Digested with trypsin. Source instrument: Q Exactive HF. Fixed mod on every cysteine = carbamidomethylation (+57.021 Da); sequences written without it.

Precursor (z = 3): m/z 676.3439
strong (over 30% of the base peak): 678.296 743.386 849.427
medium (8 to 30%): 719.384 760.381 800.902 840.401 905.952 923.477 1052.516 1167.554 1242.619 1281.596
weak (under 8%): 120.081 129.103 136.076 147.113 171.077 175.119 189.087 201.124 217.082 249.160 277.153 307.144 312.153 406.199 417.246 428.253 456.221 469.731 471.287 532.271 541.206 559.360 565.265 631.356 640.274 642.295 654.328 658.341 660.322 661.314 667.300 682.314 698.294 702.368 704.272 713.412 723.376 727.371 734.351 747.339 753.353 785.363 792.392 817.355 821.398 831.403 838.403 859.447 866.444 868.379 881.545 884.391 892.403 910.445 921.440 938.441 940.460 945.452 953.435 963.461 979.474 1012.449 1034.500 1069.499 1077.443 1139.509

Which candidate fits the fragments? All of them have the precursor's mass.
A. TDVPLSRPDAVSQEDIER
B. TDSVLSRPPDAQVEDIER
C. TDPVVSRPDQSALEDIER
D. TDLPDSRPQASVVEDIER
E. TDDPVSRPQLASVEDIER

D. The matched b and y ions number 7 for A, 7 for B, 6 for C, 13 for D and 7 for E.

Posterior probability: 99%
Assigned peaks: 849.427: y15^2, 743.386: y13^2, 1242.619: y11, 800.902: y14^2, 905.952: y16^2, 760.381: y6, 661.314: y5, 217.082: b2, 417.246: y3, 859.447: y7, 175.119: y1, 532.271: y4, 792.392: y14-17^2, 785.363: b7, 189.087: a2, 456.221: int PDSR, 312.153: b3-18